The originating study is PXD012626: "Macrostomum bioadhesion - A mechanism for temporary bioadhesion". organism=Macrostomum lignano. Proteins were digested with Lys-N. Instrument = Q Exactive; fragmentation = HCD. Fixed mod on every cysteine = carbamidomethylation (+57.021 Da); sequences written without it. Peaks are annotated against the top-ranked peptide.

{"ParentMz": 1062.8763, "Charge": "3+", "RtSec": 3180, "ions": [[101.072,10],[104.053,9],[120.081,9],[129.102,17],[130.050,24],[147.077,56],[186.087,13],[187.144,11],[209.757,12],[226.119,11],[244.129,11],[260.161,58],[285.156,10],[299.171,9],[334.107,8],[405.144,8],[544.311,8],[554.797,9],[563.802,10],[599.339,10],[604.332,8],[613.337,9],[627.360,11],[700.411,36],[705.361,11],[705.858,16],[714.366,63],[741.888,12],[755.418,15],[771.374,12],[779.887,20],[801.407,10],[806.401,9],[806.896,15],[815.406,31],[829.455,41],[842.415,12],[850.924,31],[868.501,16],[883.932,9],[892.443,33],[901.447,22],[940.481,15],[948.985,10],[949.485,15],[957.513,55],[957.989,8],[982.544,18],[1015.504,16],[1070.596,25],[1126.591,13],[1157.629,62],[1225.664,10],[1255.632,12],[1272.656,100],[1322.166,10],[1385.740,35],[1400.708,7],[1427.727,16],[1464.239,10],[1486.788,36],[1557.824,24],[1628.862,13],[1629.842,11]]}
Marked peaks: 147.08 -> y1 +Q, 260.16 -> y2 +L, 544.31 -> y5 +VGQ, 700.41 -> y6 +R, 829.46 -> y7 +E, 957.51 -> y8 +Q, 1070.60 -> y9 +L, 1157.63 -> y10 +S, 1272.66 -> y11 +D, 1385.74 -> y12 +I, 1486.79 -> y13 +T, 1557.82 -> y14 +A, 1628.86 -> y15 +A, 244.13 -> b2 +KD, 627.36 -> b5 +RVQ, 755.42 -> b6 +Q, 868.50 -> b7 +L, 982.54 -> b8 +N, 1126.59 -> b10 +GS, 563.80 -> b10^2+, 1225.66 -> b11 +V, 613.34 -> b11^2+, 1427.73 -> b13 +SD, 714.37 -> b13^2+, 779.89 -> b14^2+ +M, 815.41 -> b15^2+ +A, 850.92 -> b16^2+ +A, 901.45 -> b17^2+ +T, 957.99 -> b18^2+ +I, 1015.50 -> b19^2+ +D, 1322.17 -> b24^2+, 1464.24 -> b27^2+ +VGQ, 130.05 -> y1-NH3, 940.48 -> y8-NH3, 1255.63 -> y11-NH3, 226.12 -> b2-H2O, 554.80 -> b10-H2O^2+, 604.33 -> b11-H2O^2+, 705.36 -> b13-H2O^2+, 705.86 -> b13-NH3^2+, 771.37 -> b14-NH3^2+, 806.40 -> b15-H2O^2+, 806.90 -> b15-NH3^2+, 842.42 -> b16-NH3^2+, 892.44 -> b17-H2O^2+, 948.99 -> b18-H2O^2+, 949.49 -> b18-NH3^2+, 186.09 -> GQ internal, 285.16 -> LNG internal, 299.17 -> GQL internal, 334.11 -> SDM internal, 405.14 -> SDMA internal, 101.07 -> immonium Q, 104.05 -> immonium M
Putative peptide: KDRVQQLNGSVSDMAATIDSLQERVGQLQ
Conf.: firm
Modified residues: none
Elemental formula: C131H224N42O48S
Mass error: -0.9 ppm
Precursor neutral mass: 3185.607 Da
Order not fixed by the main ion series: K1-D2, R3-Q5, G9-S10, S12-D13, V25-Q27